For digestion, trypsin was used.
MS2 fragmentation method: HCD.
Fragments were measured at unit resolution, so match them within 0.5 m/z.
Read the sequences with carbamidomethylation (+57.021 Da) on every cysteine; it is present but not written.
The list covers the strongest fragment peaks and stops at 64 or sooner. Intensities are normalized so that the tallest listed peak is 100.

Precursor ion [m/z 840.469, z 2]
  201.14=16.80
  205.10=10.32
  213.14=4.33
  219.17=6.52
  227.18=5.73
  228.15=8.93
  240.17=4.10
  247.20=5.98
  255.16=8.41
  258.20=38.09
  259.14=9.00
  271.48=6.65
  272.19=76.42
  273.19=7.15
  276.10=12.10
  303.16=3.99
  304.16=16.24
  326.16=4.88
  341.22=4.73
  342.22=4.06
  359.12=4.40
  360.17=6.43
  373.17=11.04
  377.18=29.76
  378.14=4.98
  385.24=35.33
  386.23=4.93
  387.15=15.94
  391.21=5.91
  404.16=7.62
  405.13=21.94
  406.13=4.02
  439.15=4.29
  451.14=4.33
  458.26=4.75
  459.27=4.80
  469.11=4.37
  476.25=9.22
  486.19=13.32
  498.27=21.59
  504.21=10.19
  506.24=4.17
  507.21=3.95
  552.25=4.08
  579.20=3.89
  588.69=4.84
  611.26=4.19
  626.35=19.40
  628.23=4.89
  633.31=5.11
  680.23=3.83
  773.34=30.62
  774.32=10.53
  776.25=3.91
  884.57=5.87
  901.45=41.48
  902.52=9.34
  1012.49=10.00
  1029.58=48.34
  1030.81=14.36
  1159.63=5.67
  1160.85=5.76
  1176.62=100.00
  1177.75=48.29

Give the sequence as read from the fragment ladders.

The precursor's neutral mass is 1678.923 Da, given m/z 840.469 and charge 2+.

From the C-terminus, the y series, with water plus one proton (19.018) as its origin:
y2 272.19: +253.17 = a gap (could be P + R, in either order)
y3 385.24: +113.05 = L/I
y4 498.27: +113.03 = L/I
y5 626.35: +128.08 = K/Q
y6 773.34: +146.99 = F
y7 901.45: +128.11 = K/Q
y8 1029.58: +128.13 = K/Q
y9 1176.62: +147.04 = F
MH+ - last y ion: 503.31 = a stretch of undetermined residues

Here is the b series, read from the N-terminus and starting from a proton (1.007):
b2 201.14: +200.13 = a gap (could be A + E, or L/I + S, or T + V, in either order)
b3 258.20: +57.06 = G
b4 405.13: +146.93 = F
b5 504.21: +99.08 = V

So far the sequence reads [200.13 Da]GFVF(K/Q)(K/Q)F(K/Q)LL[253.17 Da], with masses in place of the unread parts. Read L as L or I.

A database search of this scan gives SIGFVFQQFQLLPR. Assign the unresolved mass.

SI weighs 200.116, for the gap of 200.13.
PR weighs 253.154, for the gap of 253.17.
Its calculated mass is 1678.920 Da, and the precursor gives 1678.923.

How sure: 99%
Peak annotations: 272.19 [y(2) +PR], 385.24 [y(3) +L], 498.27 [y(4) +L], 626.35 [y(5) +Q], 773.34 [y(6) +F], 901.45 [y(7) +Q], 1029.58 [y(8) +Q], 1176.62 [y(9) +F], 201.14 [b(2) +SI], 258.20 [b(3) +G], 405.13 [b(4) +F], 504.21 [b(5) +V], 255.16 [y(2)-NH3], 1012.49 [y(8)-NH3], 1159.63 [y(9)-NH3], 240.17 [b(3)-H2O], 387.15 [b(4)-H2O], 486.19 [b(5)-H2O], 633.31 [b(6)-H2O], 377.18 [a(4)], 476.25 [a(5)], 386.23 [y(3) isotope], 406.13 [b(4) isotope], 774.32 [y(6) isotope], 902.52 [y(7) isotope], 1177.75 [y(9) isotope]